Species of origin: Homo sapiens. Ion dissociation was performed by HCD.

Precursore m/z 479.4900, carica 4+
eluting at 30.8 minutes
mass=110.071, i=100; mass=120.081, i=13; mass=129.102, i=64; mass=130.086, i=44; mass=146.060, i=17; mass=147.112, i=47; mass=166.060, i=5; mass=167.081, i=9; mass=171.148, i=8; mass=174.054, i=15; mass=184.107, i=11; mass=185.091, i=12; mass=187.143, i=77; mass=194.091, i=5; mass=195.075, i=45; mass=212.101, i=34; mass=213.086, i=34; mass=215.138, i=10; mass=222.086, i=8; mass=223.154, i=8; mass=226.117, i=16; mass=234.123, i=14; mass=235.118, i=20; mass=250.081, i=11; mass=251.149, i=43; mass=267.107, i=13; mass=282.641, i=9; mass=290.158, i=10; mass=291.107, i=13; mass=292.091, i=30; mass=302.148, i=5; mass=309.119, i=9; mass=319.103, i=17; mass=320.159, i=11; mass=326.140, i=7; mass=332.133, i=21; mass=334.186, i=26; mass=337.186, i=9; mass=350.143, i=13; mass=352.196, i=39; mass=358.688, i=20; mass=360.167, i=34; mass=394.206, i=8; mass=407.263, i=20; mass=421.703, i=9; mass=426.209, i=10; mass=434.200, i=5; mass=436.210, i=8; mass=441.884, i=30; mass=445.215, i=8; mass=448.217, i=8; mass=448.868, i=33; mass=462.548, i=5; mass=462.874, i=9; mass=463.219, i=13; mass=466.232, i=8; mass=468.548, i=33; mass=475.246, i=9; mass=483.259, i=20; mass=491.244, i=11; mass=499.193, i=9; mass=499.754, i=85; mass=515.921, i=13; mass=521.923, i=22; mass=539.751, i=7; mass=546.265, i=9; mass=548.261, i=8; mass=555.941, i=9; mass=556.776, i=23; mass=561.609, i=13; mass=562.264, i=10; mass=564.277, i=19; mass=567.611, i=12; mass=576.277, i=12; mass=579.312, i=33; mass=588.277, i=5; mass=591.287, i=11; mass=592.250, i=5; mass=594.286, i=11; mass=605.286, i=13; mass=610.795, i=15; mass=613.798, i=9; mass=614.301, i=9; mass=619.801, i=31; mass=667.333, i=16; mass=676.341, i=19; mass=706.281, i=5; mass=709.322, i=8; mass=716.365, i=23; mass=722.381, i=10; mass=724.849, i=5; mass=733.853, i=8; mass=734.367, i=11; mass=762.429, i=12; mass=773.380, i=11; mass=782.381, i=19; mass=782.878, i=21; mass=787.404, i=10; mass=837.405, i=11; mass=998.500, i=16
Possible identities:
1. HPDKNPNNPNAHGDFLK, highly likely, 90%
Chemical formula: C83H123N27O26
Calculated mass: 1913.9133 Da
Bond coverage: 11 of 16
Organism: Homo sapiens
Observed mass: 1913.931 Da
Residues whose order the peaks leave open: H1-P2, K4-N5, P9-N10, G13-D14, F15-L16
Assignments: 110.071 is immonium H | 120.081 is immonium F | 129.102 is y(1)-H2O | 130.086 is y(1)-NH3 | 147.112 is y(1) | 235.118 is b(2) | 290.158 is y(5)^2 | 332.133 is b(3)-H2O | 350.143 is b(3) | 358.688 is y(6)^2 | 394.206 is y(7)^2 | 407.263 is y(3) | 441.884 is y(12)^3 | 491.244 is y(9)-NH3^2 | 499.754 is y(9)^2 | 548.261 is y(10)-NH3^2 | 556.776 is y(10)^2 | 579.312 is y(5) | 605.286 is y(11)-NH3^2 | 613.798 is y(11)^2 | 614.301 is y(11)^2 isotope | 716.365 is y(6) | 787.404 is y(7) | 998.500 is y(9)